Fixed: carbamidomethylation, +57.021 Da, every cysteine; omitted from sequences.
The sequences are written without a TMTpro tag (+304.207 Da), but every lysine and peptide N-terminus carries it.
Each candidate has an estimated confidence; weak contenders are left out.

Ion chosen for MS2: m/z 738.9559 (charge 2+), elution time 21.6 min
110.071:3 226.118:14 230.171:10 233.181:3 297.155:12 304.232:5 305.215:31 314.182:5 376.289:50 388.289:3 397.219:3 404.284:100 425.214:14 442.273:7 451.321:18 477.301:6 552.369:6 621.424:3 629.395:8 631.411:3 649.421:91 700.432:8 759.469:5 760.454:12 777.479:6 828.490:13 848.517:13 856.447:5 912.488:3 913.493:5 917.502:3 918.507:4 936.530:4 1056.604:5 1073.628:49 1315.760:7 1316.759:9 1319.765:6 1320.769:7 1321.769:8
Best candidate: VPQAQPTK
Chance of being right: 0.99
Not ruled out: -
Theoretical neutral mass: 1475.8957 Da | Matched intensity: 81% | Bonds covered: 6 of 7 | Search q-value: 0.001 | Protein: Double-stranded RNA-binding protein Staufen homolog 1 (STAU1, O95793) | Protein positions: 356-363
Annotated peaks:
110.071 3 unassigned
226.118 14 internal PQ
230.171 10 unassigned
233.181 3 unassigned
297.155 12 internal PQA
304.232 5 unassigned
305.215 31 cleaved tag
314.182 5 unassigned
376.289 50 a1
388.289 3 unassigned
397.219 3 unassigned
404.284 100 b1
425.214 14 internal PQAQ
442.273 7 unassigned
451.321 18 y1
477.301 6 unassigned
552.369 6 y2
621.424 3 unassigned
629.395 8 b3
631.411 3 y3-H2O
649.421 91 y3
700.432 8 b4
759.469 5 y4-H2O
760.454 12 y4-NH3
777.479 6 y4
828.490 13 b5
848.517 13 y5
856.447 5 unassigned
912.488 3 unassigned
913.493 5 unassigned
917.502 3 unassigned
918.507 4 unassigned
936.530 4 unassigned
1056.604 5 y7-NH3
1073.628 49 y7
1315.760 7 unassigned
1316.759 9 unassigned
1319.765 6 unassigned
1320.769 7 unassigned
1321.769 8 unassigned

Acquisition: The sample comes from Homo sapiens. Experimental condition: material: cells. Proteins were cut into peptides with trypsin. Ions fragmented via HCD.